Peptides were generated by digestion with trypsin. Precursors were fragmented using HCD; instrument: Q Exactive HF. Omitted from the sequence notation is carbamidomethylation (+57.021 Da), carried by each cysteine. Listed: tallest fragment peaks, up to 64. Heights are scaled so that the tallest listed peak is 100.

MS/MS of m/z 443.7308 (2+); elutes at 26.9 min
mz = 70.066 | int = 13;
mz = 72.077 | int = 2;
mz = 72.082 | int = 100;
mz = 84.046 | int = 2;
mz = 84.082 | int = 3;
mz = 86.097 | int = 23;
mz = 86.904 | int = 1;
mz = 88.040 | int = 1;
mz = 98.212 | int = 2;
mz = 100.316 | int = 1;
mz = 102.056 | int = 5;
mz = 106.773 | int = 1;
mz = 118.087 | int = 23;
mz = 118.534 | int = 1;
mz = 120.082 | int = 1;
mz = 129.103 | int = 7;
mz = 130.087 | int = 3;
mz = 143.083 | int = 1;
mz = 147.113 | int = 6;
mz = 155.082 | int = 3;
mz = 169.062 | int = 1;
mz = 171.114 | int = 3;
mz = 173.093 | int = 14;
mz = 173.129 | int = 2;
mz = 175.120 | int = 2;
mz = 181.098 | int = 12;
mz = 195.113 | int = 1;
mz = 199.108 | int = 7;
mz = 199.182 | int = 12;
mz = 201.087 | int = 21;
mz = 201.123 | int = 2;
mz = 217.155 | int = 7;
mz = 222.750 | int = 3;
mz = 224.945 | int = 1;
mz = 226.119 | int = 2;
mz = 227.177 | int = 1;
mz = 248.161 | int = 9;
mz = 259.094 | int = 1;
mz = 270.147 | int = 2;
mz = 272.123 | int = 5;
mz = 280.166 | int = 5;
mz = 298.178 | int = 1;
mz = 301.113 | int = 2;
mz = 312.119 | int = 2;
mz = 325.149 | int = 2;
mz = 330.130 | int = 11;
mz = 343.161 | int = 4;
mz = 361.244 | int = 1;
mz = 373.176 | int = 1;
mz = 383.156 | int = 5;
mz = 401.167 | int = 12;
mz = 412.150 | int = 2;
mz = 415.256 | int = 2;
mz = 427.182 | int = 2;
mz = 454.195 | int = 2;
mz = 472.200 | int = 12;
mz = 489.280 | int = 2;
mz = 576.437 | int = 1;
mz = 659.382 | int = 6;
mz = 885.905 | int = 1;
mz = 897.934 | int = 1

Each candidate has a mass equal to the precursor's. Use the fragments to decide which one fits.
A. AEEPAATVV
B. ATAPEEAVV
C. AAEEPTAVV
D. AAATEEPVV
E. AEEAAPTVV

E
Count of matched b and y ions: 5 for A, 3 for B, 5 for C, 3 for D and 7 for E.

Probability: 0.99
Interpreted peaks:
- Imm-P, 70.066
- Imm-V, 72.082
- Imm-E-H2O, 84.046
- Imm-E, 102.056
- y1, 118.087
- AA internal, 143.083
- PT-CO internal, 171.114
- a2, 173.093
- TV-CO internal, 173.129
- PT-H2O internal, 181.098
- PT internal, 199.108
- b2, 201.087
- TV internal, 201.123
- y2, 217.155
- EE internal, 259.094
- APT internal, 270.147
- EAA internal, 272.123
- PTV-H2O internal, 280.166
- PTV internal, 298.178
- b3-H2O, 312.119
- b3, 330.130
- b4-H2O, 383.156
- b4, 401.167
- y4, 415.256
- b5-H2O, 454.195
- b5, 472.200